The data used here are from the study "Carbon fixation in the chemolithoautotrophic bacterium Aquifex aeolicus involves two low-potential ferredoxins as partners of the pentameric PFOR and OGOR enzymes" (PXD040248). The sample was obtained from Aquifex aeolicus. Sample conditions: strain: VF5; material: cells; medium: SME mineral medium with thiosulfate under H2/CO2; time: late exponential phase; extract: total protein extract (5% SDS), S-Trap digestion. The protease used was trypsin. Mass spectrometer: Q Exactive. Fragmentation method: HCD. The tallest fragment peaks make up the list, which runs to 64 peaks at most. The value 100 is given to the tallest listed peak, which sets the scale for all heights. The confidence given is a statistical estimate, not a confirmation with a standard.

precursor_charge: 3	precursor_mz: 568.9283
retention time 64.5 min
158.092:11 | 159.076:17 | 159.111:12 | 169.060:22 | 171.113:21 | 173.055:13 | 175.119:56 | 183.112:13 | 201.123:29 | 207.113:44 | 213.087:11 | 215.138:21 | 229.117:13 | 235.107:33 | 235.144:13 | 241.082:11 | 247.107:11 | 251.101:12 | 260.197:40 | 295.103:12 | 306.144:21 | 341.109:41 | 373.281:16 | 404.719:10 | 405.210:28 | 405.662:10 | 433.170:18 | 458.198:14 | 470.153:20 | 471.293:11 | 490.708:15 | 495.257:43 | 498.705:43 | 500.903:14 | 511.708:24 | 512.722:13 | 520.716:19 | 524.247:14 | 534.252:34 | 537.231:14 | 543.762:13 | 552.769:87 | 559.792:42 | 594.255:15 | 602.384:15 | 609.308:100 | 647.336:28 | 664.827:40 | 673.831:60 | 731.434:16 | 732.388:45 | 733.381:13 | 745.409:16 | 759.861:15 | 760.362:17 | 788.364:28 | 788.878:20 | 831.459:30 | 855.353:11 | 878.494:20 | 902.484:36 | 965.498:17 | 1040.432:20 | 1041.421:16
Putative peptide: EGGDEIDRADLETER
Confidence in the match: very high
Other contenders: -
Mods: none
Molecular formula: C67H109N21O31
Intensity explained: 51%
Bonds covered: 10 of 14
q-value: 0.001
Protein: RNA polymerase-binding transcription factor DksA (dksA, O67865)
Location: 40-54
Organism: Aquifex aeolicus
Cleavage: one end was not made by the enzyme
Peak annotations: {"y1": 175.119, "y3": 405.210, "y4": 534.252, "y5": 647.336, "y8 2+": 495.257, "y9 2+": 552.769, "y10 2+": 609.308, "y11 2+": 673.831, "y13 2+": 759.861, "y14 2+": 788.364, "y1-NH3": 158.092, "y9-H2O 2+": 543.762, "y11-H2O 2+": 664.827, "b2-H2O": 169.060, "b4-H2O": 341.109, "b5-H2O": 470.153, "b8-NH3": 855.353, "b10-H2O": 1040.432, "b10-NH3": 1041.421, "b10-H2O 2+": 520.716, "a2": 159.076, "GD internal": 173.055, "ID-CO internal": 201.123, "ID internal": 229.117, "DRAD internal": 458.198, "y13 2+ M+1": 760.362}